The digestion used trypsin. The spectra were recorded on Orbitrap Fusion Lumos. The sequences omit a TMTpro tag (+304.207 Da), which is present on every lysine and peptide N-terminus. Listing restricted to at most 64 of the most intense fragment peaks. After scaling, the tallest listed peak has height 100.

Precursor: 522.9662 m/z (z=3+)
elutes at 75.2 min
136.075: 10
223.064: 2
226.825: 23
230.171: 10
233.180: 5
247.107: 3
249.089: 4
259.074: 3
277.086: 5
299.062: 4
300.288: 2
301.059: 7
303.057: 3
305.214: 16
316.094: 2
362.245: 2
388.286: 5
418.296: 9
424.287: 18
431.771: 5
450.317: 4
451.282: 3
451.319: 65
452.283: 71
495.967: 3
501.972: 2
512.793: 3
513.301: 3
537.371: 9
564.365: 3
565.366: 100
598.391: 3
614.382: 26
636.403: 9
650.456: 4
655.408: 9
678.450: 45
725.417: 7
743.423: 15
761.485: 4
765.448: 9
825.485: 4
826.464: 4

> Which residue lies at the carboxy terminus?
K (lysine).

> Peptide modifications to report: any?
Yes, it carries oxidation on M5.

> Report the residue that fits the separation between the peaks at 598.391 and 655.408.
Observed 57.017, residue mass 57.021, matched to glycine (G).

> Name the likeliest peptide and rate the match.
LFAEM(+15.99)GFK - near certain

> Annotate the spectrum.
y(1) = 451.319, y(2) = 598.391, y(3) = 655.408, b(1) = 418.296, b(2) = 565.366, b(3) = 636.403, b(4) = 765.448, a(2) = 537.371, intact tag = 305.214

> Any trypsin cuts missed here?
No site was missed.